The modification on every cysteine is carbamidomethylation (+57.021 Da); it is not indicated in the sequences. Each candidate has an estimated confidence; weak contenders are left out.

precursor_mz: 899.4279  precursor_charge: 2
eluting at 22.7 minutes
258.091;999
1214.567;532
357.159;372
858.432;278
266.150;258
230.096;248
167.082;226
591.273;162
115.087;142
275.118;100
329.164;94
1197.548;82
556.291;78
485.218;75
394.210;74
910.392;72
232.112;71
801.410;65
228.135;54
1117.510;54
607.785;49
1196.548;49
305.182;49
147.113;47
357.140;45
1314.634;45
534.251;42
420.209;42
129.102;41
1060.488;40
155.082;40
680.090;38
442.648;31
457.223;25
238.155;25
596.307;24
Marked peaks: y1-H2O at 129.102 | y1 at 147.113 | b3 at 228.135 | y3 at 305.182 | int. PGSD at 357.140 | int. VPC at 357.159 | y4 at 420.209 | a5 at 457.223 | b5 at 485.218 | y5 at 534.251 | y6 at 591.273 | y13++ at 607.785 | y8 at 801.410 | y9 at 858.432 | y11 at 1060.488 | y12 at 1117.510 | y13-H2O at 1196.548 | y13-NH3 at 1197.548 | y13 at 1214.567
Putative peptide: AGVPCVPGSDGPLGNDSAK - 99%
Molecular formula: C74H120N22O28S; Precursor error: +2.7 ppm; Intensity explained: 45%; Cleavages seen: 12 of 18; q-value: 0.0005; Observed mass: 1796.841 Da; Residues whose order the peaks leave open: A1-V3, P4-C5, S9-D10, P12-L13, S17-A18

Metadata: Digest: trypsin. Instrument | Q Exactive.